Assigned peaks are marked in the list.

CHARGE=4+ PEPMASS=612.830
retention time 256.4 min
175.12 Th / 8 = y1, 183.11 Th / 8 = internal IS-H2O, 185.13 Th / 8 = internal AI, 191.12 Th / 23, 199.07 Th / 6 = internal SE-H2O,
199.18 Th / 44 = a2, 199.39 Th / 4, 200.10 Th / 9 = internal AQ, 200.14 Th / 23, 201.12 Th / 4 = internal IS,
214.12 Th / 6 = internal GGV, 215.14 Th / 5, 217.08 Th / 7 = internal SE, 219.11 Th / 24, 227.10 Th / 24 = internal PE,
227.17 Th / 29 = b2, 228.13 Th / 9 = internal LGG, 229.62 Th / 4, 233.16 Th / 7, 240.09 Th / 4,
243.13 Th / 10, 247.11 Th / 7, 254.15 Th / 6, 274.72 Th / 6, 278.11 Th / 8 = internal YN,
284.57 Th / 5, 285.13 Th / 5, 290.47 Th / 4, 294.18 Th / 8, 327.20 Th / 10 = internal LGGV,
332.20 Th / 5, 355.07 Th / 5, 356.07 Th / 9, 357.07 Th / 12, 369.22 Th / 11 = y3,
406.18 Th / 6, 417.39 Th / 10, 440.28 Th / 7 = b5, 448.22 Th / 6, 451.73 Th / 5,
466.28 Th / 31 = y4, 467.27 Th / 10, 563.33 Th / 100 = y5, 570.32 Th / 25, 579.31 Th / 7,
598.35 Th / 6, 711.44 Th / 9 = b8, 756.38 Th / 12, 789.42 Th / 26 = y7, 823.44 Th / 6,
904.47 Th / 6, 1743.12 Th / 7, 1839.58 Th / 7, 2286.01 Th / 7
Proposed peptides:
- ILGGVISAISEAAAQYNPEPPPPR selected as M+1 | 90%
Modified residues: none; Theoretical neutral mass: 2446.2856 Da; Share of listed intensity explained: 55%; Cleavages seen: 8 of 23; Protein's organism: Homo sapiens; Observed mass: 2447.291 Da (M+1 peak); Stretches of unproven order: G3-V5, I6-A8, I9-N17, P18-E19

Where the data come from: Taxonomy: Homo sapiens. The sample: method: SILAC spike-in standard, Q Exactive LC-MS/MS. Digestion of the proteins employed trypsin. Fragmentation method: HCD.